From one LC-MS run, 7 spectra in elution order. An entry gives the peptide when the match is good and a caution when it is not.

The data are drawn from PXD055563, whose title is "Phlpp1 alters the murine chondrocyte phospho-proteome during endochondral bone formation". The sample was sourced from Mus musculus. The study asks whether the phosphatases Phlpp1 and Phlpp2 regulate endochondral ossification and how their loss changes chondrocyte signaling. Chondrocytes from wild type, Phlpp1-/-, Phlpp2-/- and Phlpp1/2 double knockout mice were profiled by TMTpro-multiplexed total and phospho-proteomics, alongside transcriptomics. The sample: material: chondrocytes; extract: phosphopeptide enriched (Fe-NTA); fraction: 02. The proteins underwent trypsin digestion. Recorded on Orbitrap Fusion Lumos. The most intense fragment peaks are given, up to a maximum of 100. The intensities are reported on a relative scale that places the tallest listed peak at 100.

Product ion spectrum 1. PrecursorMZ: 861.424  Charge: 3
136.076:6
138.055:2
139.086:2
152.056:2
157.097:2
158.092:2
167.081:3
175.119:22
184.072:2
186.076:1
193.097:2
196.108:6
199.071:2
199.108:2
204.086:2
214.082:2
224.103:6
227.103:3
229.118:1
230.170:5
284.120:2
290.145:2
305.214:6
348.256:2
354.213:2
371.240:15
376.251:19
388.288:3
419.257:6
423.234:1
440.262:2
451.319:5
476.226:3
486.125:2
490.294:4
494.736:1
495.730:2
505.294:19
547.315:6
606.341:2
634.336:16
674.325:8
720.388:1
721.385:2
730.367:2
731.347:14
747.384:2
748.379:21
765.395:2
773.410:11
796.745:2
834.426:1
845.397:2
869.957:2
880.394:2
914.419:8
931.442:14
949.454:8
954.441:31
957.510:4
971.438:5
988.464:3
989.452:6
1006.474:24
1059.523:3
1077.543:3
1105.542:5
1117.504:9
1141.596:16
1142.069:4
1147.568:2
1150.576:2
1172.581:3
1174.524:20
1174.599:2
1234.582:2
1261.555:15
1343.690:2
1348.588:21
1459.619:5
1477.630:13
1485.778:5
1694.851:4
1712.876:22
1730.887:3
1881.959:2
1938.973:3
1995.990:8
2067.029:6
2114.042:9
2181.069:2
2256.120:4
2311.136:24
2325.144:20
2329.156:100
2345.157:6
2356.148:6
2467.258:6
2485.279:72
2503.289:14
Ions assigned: {"imm(Y)": 136.076, "y1-17": 158.092, "y1": 175.119, "cleaved tag": 305.214, "y3-17": 354.213, "y3": 371.240, "b1": 419.257, "y4-98": 440.262, "b2": 490.294, "b3": 547.315, "y7-98": 747.384, "b5": 773.410, "y9-98": 957.510, "y11-98": 1141.596, "b10": 1343.690, "y14-98": 1485.778, "b16": 1881.959, "b18-98": 2114.042}
Best hit: [TMTpro]-NAGPEPETSRPSPLGSYS[Phospho]PVR
P(correct): 85%
Mods: a TMTpro tag on the N-terminus and phosphorylation on S18 | Formula: C102[13C]7H174N29[15N]2O39P | Bonds covered: 8 of 20

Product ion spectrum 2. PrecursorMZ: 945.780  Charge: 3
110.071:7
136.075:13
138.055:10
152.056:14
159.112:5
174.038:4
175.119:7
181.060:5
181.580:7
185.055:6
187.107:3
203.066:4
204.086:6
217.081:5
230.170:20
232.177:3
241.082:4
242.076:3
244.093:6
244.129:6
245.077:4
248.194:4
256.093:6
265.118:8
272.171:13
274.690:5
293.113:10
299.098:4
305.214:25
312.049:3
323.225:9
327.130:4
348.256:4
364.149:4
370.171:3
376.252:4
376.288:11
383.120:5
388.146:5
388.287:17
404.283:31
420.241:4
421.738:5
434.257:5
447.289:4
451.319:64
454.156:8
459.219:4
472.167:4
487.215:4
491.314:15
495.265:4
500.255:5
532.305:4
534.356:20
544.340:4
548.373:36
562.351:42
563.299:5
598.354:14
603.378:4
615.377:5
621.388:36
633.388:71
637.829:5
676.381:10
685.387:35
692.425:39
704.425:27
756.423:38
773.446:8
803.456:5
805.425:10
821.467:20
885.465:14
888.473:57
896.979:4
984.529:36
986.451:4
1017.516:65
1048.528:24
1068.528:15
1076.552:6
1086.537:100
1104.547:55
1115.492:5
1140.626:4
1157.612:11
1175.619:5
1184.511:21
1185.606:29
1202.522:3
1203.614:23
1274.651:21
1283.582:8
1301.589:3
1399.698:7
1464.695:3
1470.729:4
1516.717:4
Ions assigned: {"imm(Y)": 136.075, "internal SV-28": 159.112, "internal DS-18": 185.055, "internal SV": 187.107, "internal DS": 203.066, "internal ES": 217.081, "internal AGD": 244.093, "internal SGV": 244.129, "internal DE": 245.077, "internal YE-28": 265.118, "internal YE": 293.113, "cleaved tag": 305.214, "internal YEA": 364.149, "a1": 376.288, "b1": 404.283, "y1": 451.319, "b2": 491.314, "a3": 534.356, "b3-18": 544.340, "b3": 562.351, "y2": 598.354, "b4-18": 615.377, "y3-64": 621.388, "b4": 633.388, "y3": 685.387, "y4-64": 692.425, "b5": 704.425, "y4": 756.423, "b6-98": 773.446, "y5-64": 821.467, "y5": 885.465, "b7-98": 888.473, "y6-64": 984.529, "b7": 986.451, "b8-98": 1017.516, "y6": 1048.528, "b9-98": 1104.547, "b8": 1115.492, "y8-64": 1140.626, "b9-18": 1184.511, "b9": 1202.522, "b10-98": 1203.614, "b11-98": 1274.651, "b10-18": 1283.582, "b10": 1301.589, "y11-64": 1399.698, "y12-64": 1470.729, "y12-18": 1516.717}
Best hit: [TMTpro]-VSAAAS[Phospho]DESVAGDSGVYEASM[Oxidation]K[TMTpro]
P(correct): 99%
Mods: a TMTpro tag on the N-terminus, phosphorylation on S6, oxidation on M21 and a TMTpro tag on K22 | Formula: C103[13C]14H190N25[15N]4O47PS | Bonds covered: 15 of 21

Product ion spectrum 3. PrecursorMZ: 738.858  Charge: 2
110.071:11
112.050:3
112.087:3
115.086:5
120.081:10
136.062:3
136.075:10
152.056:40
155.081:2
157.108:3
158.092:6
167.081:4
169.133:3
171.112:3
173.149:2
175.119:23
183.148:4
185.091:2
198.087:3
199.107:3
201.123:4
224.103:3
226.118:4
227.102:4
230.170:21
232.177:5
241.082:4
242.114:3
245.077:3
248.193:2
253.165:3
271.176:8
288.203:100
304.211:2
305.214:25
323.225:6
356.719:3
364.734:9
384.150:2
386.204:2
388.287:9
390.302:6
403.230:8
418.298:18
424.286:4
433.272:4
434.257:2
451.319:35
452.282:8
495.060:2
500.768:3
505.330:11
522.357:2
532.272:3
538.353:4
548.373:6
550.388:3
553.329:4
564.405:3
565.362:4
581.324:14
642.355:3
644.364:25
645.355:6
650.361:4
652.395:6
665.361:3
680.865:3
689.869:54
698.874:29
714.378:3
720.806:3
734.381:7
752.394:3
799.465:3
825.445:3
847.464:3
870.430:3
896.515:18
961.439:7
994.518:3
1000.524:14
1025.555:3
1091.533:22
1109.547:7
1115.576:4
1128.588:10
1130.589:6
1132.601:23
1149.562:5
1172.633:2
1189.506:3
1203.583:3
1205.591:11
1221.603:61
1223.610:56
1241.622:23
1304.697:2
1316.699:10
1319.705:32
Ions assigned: {"imm(R-17)": 112.087, "y1-18": 157.108, "y1-17": 158.092, "y1": 175.119, "y2-17": 271.176, "y2": 288.203, "cleaved tag": 305.214, "y3-17": 386.204, "a1": 390.302, "y3": 403.230, "b1": 418.298, "b2": 505.330, "y4": 532.272, "y5": 645.355, "b3": 665.361, "prec-98^2+": 689.869, "y6-98": 714.378, "b4-98": 734.381, "b5-98": 847.464, "y8-98": 961.439, "b7-98": 1091.533, "b7": 1189.506}
Best hit: [TMTpro]-LSC[Carbamidomethyl]S[Phospho]LEDLR
P(correct): 99%
Mods: a TMTpro tag on the N-terminus, carbamidomethylation on C3 and phosphorylation on S4 | Formula: C52[13C]7H103N14[15N]2O23PS | Bonds covered: 8 of 8
Likely co-fragmented peptide: [TMTpro]-FEPFSNK[TMTpro], 2+, precursor 738.92. Ions: y1 451.319, y2 565.362, b2 581.324, y3 652.395, y4 799.465, b4 825.445, y5 896.515, y6 1025.555

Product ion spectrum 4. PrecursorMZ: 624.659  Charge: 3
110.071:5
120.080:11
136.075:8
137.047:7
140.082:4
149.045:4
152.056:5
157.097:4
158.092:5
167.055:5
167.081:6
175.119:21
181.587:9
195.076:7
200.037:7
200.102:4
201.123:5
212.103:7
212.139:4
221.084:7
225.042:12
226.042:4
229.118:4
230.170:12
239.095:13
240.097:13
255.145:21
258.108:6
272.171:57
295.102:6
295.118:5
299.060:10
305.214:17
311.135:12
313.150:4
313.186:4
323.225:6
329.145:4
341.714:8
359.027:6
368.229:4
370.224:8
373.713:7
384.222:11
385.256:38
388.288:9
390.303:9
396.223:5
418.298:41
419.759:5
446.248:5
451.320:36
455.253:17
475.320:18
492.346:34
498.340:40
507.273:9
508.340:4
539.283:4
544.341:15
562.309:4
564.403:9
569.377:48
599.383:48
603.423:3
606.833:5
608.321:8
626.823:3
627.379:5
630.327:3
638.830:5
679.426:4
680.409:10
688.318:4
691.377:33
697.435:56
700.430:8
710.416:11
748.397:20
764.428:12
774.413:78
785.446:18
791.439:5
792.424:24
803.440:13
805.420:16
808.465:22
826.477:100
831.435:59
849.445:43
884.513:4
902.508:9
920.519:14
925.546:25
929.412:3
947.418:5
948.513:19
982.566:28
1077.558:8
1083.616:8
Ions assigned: {"internal GV": 157.097, "y1-17": 158.092, "y1": 175.119, "internal QA": 200.102, "internal VE-28": 201.123, "internal VE": 229.118, "internal EQ-18": 240.097, "y2-17": 255.145, "internal EQ": 258.108, "y2": 272.171, "cleaved tag": 305.214, "internal EQA-18": 311.135, "internal QAL": 313.186, "internal EQA": 329.145, "y3-17": 368.229, "y3": 385.256, "a1": 390.303, "b1": 418.298, "b2": 475.320, "y4": 498.340, "b3-98": 544.341, "y5": 569.377, "y6-17": 680.409, "b4-98": 691.377, "y6": 697.435, "b5-98": 792.424, "y7-18": 808.465, "y7": 826.477, "b6-98": 849.445, "y8": 925.546, "b6-18": 929.412, "b6": 947.418, "b7-98": 948.513, "y9": 982.566, "b8-98": 1077.558, "y10": 1083.616}
Best hit: [TMTpro]-IGS[Phospho]M[Oxidation]TGVEQALLPR
P(correct): 99%
Mods: a TMTpro tag on the N-terminus, phosphorylation on S3 and oxidation on M4 | Formula: C71[13C]7H136N19[15N]2O27PS | Bonds covered: 12 of 13

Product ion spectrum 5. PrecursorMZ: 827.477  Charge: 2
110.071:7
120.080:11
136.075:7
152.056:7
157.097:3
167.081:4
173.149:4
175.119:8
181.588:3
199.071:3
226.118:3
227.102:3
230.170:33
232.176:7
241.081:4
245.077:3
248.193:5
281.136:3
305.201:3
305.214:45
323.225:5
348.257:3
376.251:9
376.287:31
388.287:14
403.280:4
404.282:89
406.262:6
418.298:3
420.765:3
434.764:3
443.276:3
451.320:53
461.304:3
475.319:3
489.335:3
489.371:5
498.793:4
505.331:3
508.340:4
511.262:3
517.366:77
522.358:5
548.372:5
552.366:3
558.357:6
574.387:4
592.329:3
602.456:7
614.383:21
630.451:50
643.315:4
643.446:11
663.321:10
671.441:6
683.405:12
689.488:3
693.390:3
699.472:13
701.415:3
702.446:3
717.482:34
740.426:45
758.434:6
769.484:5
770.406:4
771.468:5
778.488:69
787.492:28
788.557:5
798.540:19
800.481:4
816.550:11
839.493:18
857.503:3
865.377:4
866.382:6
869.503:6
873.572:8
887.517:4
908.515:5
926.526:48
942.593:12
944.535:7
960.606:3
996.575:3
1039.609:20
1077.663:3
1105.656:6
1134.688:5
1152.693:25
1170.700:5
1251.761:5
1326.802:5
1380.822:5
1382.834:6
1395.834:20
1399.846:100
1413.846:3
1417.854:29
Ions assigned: {"imm(Y)": 136.075, "internal VG": 157.097, "cleaved tag": 305.214, "a1": 376.287, "b1": 404.282, "y1": 451.320, "a2": 489.371, "b2": 517.366, "a3": 602.456, "y2": 614.383, "b3": 630.451, "y3-98": 683.405, "a4": 689.488, "b4-18": 699.472, "b4": 717.482, "y4-98": 740.426, "prec-98^2+": 778.488, "a5": 788.557, "b5-18": 798.540, "b5": 816.550, "y5-98": 839.493, "b6": 873.572, "y6-98": 926.526, "b7-98": 942.593, "y7-98": 1039.609, "b8-98": 1105.656, "y8-98": 1152.693}
Best hit: [TMTpro]-VLISVGS[Phospho]YK[TMTpro]
P(correct): 99%
Mods: a TMTpro tag on the N-terminus, phosphorylation on S7 and a TMTpro tag on K9 | Formula: C61[13C]14H127N12[15N]4O22P | Bonds covered: 8 of 8

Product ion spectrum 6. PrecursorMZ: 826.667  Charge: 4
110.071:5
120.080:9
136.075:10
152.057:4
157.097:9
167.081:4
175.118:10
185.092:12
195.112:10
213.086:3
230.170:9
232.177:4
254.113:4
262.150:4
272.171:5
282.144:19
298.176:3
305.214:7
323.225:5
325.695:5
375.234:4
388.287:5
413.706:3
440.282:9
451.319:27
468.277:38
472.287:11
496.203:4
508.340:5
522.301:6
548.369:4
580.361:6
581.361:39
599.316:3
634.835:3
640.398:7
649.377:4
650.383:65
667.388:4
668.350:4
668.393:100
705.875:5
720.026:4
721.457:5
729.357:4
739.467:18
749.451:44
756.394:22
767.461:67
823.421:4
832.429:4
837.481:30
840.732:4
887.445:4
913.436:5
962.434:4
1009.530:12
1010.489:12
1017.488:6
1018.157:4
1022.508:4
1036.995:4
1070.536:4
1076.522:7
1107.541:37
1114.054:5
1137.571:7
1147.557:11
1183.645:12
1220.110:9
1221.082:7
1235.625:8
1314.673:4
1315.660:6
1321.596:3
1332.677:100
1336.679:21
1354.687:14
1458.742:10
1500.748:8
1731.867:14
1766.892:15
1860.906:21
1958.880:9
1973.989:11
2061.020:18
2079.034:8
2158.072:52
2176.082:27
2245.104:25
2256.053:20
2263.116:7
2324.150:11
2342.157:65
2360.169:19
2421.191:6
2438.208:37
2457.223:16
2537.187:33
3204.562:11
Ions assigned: {"imm(F)": 120.080, "imm(Y)": 136.075, "internal PS-28": 157.097, "internal PS-18": 167.081, "y1": 175.118, "internal PS": 185.092, "internal PP": 195.112, "y2": 262.150, "internal PPS": 282.144, "internal PSI": 298.176, "cleaved tag": 305.214, "y3": 375.234, "a1": 440.282, "b1": 468.277, "internal PPEGD": 496.203, "y4": 522.301, "b2": 581.361, "a3": 640.398, "b3-18": 650.383, "b3": 668.393, "a4": 739.467, "b4-18": 749.451, "b4": 767.461, "y7": 837.481, "y16-98^2+": 887.445, "y9": 1009.530, "y23-98^2+": 1220.110, "y11": 1235.625, "y12-18": 1314.673, "y12-17": 1315.660, "y12": 1332.677, "y17-98": 1860.906, "y17": 1958.880, "y18-98": 1973.989, "y19-98": 2061.020, "y20-98": 2158.072, "y21-98": 2245.104, "y20": 2256.053, "y22-98": 2342.157, "y23": 2537.187}
Best hit: [TMTpro]-YLSVPPSPSISESRS[Phospho]PPEGDTTLFLSR
P(correct): 65%
Also possible: [TMTpro]-YLSVPPSPSISES[Phospho]RSPPEGDTTLFLSR 15%; [TMTpro]-YLSVPPS[Phospho]PSISESRSPPEGDTTLFLSR 15%

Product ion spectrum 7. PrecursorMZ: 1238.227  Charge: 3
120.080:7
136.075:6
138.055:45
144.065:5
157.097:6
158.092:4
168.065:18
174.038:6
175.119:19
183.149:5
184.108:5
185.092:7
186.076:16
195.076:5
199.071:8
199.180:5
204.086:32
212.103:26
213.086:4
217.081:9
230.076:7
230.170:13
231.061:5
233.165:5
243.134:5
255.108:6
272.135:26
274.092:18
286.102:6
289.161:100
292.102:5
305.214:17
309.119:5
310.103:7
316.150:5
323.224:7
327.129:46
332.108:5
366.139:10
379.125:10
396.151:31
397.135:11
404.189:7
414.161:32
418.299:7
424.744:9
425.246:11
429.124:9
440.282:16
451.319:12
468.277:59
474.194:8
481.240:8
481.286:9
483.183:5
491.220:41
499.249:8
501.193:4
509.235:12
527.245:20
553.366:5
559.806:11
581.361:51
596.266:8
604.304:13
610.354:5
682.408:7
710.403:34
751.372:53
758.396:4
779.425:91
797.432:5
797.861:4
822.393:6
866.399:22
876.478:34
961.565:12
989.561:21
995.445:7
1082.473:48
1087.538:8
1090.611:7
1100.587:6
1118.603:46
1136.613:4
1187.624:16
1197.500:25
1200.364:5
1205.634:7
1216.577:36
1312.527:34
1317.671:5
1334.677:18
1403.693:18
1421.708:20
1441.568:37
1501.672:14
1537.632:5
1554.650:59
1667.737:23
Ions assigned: {"imm(F)": 120.080, "imm(Y)": 136.075, "internal SP-28": 157.097, "y1-17": 158.092, "y1": 175.119, "internal PN-28": 184.108, "internal SP": 185.092, "internal ES-18": 199.071, "internal PN": 212.103, "internal ES": 217.081, "internal ND": 230.076, "internal DD": 231.061, "internal IE": 243.134, "y2-17": 272.135, "y2": 289.161, "cleaved tag": 305.214, "internal DSL": 316.150, "internal PND": 327.129, "internal DSE": 332.108, "y3": 404.189, "internal SPND": 414.161, "a1": 440.282, "b1": 468.277, "y4-17": 474.194, "y4": 491.220, "internal PNDSL": 527.245, "a2": 553.366, "b2": 581.361, "y5": 604.304, "a3": 682.408, "b3": 710.403, "y6": 751.372, "b4-98": 779.425, "y7": 866.399, "b5-98": 876.478, "b6-98": 989.561, "y8": 995.445, "y9": 1082.473, "b6": 1087.538, "b7-98": 1118.603, "y10": 1197.500, "b8-98": 1205.634, "b7": 1216.577, "y11": 1312.527, "b9-98": 1334.677, "b10-98": 1421.708, "y12": 1441.568, "b10-18": 1501.672, "y13-17": 1537.632, "y13": 1554.650, "y14": 1667.737}
Best hit: [TMTpro]-YIES[Phospho]PLESESPNDSLILEDDSEDFISDNR
P(correct): 99%
Mods: a TMTpro tag on the N-terminus and phosphorylation on S4 | Formula: C149[13C]7H240N35[15N]2O65P | Bonds covered: 19 of 28